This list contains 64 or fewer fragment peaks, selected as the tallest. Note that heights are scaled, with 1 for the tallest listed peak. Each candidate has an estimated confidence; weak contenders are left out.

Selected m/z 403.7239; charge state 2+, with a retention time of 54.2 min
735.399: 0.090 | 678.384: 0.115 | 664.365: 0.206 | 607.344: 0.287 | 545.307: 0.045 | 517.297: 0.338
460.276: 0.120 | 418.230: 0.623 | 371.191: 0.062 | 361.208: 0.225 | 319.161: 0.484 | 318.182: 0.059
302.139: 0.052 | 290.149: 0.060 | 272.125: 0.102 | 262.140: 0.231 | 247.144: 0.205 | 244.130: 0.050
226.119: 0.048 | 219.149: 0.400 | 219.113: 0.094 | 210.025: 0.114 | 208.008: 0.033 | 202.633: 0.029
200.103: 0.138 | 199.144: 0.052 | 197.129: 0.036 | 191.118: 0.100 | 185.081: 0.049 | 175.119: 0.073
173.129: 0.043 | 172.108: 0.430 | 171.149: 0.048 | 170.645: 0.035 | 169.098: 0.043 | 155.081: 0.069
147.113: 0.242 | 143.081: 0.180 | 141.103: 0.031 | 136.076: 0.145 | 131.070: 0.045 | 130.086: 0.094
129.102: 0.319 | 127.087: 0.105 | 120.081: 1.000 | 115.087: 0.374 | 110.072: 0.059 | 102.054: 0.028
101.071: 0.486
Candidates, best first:
#1 (+57.02)-AAFVVDK (0.40)
#2 AAFVVD(+57.02)K (0.25)
#3 anything else (0.35)
Too few site-determining ions to place the modification firmly.
Measured neutral mass: 805.433 Da
What each peak is, assuming the first: Imm-F = 120.08 | a1 = 101.07 | a2 = 172.11 | FV-CO internal = 219.15 | y1-H2O = 129.10 | y5 = 607.34 | y1 = 147.11 | y2 = 262.14 | y3 = 361.21 | FV internal = 247.14 | b2 = 200.10 | y4 = 460.28 | y6 = 678.38 | AF-CO internal = 191.12 | y1-NH3 = 130.09 | AF internal = 219.11 | AFV internal = 318.18 | VV internal = 199.14 | y2-H2O = 244.13 | VV-CO internal = 171.15 | b5 = 545.31

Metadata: Taxonomy: Saccharomyces cerevisiae. Sample details: material: mitochondria. The protein sample was treated with trypsin for digestion. Measured on Orbitrap Exploris 480.